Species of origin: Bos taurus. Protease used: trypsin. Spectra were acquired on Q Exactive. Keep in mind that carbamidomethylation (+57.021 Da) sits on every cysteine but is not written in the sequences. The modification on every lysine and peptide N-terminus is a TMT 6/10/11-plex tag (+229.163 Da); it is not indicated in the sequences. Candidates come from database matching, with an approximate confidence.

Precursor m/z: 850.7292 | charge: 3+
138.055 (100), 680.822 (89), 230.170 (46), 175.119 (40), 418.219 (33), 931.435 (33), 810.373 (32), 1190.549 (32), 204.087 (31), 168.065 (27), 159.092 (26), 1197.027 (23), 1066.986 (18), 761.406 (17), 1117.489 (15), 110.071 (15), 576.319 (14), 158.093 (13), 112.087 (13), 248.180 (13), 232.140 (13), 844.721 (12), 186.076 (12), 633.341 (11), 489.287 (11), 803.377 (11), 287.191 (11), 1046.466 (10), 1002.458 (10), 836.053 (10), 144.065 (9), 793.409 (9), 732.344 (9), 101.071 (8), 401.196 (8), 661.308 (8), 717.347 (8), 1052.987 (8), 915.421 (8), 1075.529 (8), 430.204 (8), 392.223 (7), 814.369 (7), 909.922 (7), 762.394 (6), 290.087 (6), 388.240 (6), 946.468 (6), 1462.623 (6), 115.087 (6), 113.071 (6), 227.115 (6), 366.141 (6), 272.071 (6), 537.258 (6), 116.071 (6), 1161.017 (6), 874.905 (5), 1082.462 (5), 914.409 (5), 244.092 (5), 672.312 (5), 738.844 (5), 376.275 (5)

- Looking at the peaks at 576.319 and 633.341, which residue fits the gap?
  gap=57.022; residue=glycine (G); residue mass=57.021

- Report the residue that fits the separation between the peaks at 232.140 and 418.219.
  A gap of 186.079 fits tryptophan (W), residue mass 186.079.

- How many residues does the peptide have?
  22 residues.

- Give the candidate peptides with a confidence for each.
  GTTSGQGQEDSRADQAANEWGR
Chance of being right: 0.99

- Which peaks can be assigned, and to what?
  y1 = 175.119 | y2 = 232.140 | y3 = 418.219 | y5 = 661.308 | y6 = 732.344 | y7 = 803.377 | y8 = 931.435 | y9 = 1046.466 | y10 = 1117.489 | y12 2+ = 680.822 | b1 = 287.191 | b2 = 388.240 | b3 = 489.287 | b4 = 576.319 | b5 = 633.341 | b6 = 761.406 | b8 = 946.468 | b9 = 1075.529 | b10 = 1190.549 | b12 2+ = 717.347 | b14 2+ = 810.373 | b16 2+ = 909.922 | b18 2+ = 1002.458 | b19 2+ = 1066.986 | y1-NH3 = 158.093 | y3-NH3 = 401.196 | y8-NH3 = 914.409 | y12-NH3 2+ = 672.312 | p-H2O 3+ = 844.721 | int. DQ = 244.092 | int. DSRA = 430.204 | immonium Q = 101.071 | immonium R-NH3 = 112.087 | immonium W = 159.092 | whole tag = 230.170

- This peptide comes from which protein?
  Serum amyloid A protein (SAA1, P35541), residues 92 to 113 (shared; other genes: 2).

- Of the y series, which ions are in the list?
  y1, y2, y3, y5, y6, y7, y8, y9, y10 and y12.

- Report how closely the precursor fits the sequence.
  Expected m/z 850.7304; deviation -1.4 ppm.

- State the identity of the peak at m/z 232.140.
  m/z 232.140 = y2; the last 2 residues (GR), charge 1+.